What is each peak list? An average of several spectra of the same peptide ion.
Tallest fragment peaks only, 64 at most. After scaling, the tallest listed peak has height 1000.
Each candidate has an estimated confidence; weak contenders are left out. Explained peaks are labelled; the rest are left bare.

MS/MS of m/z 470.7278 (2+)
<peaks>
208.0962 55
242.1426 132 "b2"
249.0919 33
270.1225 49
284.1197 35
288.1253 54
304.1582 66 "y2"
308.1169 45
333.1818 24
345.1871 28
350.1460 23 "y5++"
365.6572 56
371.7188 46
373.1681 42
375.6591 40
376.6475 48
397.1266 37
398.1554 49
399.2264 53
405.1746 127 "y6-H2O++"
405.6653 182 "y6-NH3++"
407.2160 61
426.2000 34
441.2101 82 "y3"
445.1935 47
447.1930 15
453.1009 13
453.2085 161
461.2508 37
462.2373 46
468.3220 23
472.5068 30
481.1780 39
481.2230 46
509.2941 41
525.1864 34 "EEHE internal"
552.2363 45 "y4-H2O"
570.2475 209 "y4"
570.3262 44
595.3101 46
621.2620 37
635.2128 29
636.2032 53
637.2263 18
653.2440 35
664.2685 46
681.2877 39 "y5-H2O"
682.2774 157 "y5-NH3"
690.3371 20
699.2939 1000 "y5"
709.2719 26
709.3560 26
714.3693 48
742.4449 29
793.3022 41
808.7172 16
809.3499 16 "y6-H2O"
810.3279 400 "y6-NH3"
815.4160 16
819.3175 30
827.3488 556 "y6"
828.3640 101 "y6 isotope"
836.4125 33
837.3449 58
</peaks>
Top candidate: LQEEHER (99%)
PTMs: none
Elemental formula: C38H61N13O15
Calculated monoisotopic mass: 939.4410 Da
Bond coverage: 5 of 6

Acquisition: The sample analysed here came from Zea mays. MS/MS fragmentation: CID.